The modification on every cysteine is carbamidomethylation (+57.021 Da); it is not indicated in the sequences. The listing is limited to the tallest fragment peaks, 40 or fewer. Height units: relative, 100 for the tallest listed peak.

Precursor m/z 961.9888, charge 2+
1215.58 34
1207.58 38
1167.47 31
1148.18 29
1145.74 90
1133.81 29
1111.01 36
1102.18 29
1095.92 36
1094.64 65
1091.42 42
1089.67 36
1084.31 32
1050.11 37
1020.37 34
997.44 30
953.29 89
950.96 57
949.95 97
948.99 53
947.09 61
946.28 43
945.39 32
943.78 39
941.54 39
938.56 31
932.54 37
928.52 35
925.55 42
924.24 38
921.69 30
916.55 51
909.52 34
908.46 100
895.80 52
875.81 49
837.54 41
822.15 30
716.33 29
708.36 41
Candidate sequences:
- EETDQLLSVAEGSYLIR, very likely
PTMs: none
Molecular formula: C83H135N21O31
Explained intensity: 29%
Bonds covered: 6 of 16
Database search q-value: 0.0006
Source protein: N-chimaerin (Chn1, Q91V57)
Protein positions: 57-73
Organism: Mus musculus
Precursor neutral mass: 1921.963 Da
Order not shown by the fragments: E1-L6, G12-R17
Peak labels: 708.36: y6, 716.33: b6, 837.54: y7, 908.46: y8, 909.52: y8+i, 916.55: b8, 953.29: parent-H2O²⁺, 1094.64: y10, 1207.58: y11, 1215.58: b11

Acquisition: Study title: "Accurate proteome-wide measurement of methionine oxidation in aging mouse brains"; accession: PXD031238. This one is from Mus musculus. Recorded for this sample: strain: C57BL/6; material: brain cortex. The protease here was trypsin. Instrument = Orbitrap Fusion Lumos; fragmentation = CID. The fragment scans are low resolution (about ±0.5 m/z).